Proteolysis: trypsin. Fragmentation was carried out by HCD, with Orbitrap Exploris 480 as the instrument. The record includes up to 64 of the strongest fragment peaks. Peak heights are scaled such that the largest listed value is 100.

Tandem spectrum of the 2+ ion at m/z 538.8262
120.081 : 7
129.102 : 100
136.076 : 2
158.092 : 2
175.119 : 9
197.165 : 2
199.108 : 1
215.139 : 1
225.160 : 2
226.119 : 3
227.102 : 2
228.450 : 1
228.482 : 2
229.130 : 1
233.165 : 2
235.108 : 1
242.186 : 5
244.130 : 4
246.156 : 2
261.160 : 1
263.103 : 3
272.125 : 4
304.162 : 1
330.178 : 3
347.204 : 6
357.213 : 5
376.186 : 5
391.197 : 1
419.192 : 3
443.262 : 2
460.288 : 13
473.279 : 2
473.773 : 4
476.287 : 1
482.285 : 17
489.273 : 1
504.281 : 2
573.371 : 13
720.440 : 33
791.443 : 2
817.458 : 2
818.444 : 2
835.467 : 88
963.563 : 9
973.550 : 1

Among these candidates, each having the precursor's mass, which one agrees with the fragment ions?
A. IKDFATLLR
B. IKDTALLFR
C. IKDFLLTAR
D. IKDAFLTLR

C, i.e. IKDFLLTAR. Number of matched b and y ions: 9 for A, 7 for B, 12 for C and 7 for D.

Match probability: 0.99
Peak labels:
- F immonium, 120.08
- y1-17, 158.09
- y1, 175.12
- internal LT, 215.14
- b2-17, 225.16
- y2-17, 229.13
- internal FL-28, 233.17
- internal DF-28, 235.11
- b2, 242.19
- b4-17^2+, 244.13
- y2, 246.16
- internal FL, 261.16
- internal DF, 263.10
- y3-17, 330.18
- y3, 347.20
- b3, 357.21
- internal DFL, 376.19
- internal KDF, 391.20
- y4-17, 443.26
- y4, 460.29
- y8-18^2+, 473.28
- y8-17^2+, 473.77
- a4, 476.29
- y8^2+, 482.29
- internal DFLL, 489.27
- b4, 504.28
- y5, 573.37
- y6, 720.44
- y7-18, 817.46
- y7-17, 818.44
- y7, 835.47
- y8, 963.56